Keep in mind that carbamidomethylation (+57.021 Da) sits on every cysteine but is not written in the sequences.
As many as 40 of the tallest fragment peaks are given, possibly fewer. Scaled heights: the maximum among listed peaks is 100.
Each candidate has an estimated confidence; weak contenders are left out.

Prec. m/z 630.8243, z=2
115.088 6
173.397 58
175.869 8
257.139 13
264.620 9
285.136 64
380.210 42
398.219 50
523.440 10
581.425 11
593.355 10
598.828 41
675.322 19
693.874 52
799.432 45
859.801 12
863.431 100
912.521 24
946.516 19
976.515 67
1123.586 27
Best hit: HFLPLTEM(ox)TR
Est. probability: 0.90
Runners-up: n/a
Elemental formula: C56H89N15O16S
Monoisotopic mass: 1259.6332 Da
Mass error: +0.6 ppm
Explained intensity: 69%
Cleavages seen: 3 of 9
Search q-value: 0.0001
Species: Ferrimicrobium acidiphilum
Neutral mass: 1259.634 Da
Order taken from the database: P4-R10
Peak labels: {"257.139": "a(2)", "285.136": "b(2)", "380.210": "b(3)-18", "398.219": "b(3)", "598.828": "prec-64^2+", "799.432": "y(7)-64", "863.431": "y(7)", "912.521": "y(8)-64", "976.515": "y(8)", "1123.586": "y(9)"}

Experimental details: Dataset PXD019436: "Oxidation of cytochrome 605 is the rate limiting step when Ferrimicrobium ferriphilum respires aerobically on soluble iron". This one is from Ferrimicrobium acidiphilum DSM 19497. Sample conditions: run type: fraction series; strain: DSM 19497; material: cells; fraction: basic reverse phase fraction 11. Enzymatic digestion was performed using trypsin. Measured on Orbitrap Fusion (HCD).